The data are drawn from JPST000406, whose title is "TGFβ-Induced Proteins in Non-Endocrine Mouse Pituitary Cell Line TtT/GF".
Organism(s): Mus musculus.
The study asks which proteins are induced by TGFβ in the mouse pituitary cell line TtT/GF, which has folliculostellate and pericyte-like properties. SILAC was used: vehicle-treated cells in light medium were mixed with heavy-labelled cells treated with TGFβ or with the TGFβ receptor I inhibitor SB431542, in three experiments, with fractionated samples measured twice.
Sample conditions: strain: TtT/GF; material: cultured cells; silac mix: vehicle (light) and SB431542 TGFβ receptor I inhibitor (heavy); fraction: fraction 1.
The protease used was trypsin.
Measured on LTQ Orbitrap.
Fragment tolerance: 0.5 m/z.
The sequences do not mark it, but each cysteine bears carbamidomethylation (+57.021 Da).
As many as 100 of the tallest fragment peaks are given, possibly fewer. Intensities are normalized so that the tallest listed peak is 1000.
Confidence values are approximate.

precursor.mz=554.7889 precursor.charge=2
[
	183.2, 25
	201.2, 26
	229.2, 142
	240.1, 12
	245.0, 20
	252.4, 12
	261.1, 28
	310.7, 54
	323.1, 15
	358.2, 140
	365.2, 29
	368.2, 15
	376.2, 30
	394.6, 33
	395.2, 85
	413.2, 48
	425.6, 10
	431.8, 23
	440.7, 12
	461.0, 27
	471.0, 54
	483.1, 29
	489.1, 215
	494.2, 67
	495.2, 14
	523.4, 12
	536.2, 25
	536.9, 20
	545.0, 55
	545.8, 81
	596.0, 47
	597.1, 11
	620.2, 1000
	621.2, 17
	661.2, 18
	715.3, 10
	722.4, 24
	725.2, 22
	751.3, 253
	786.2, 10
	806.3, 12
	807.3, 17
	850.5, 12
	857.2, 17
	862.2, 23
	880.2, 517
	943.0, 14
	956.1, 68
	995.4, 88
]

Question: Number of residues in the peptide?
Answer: Its length is 10 residues.

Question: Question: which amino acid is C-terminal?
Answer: Lysine (K)

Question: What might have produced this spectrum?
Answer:
1) IDEMPEAAVK[Label:13C(6)], near certain

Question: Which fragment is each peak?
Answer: y6 at 620.2; y8 at 880.2; y7 at 751.3; b4 at 489.1; b2 at 229.2; b3 at 358.2; y9 at 995.4; prec-18^2 at 545.8; b4-18 at 471.0; y6^2 at 310.7; a2 at 201.2; y8-18 at 862.2; y8-18^2 at 431.8; y6 iso1 at 621.2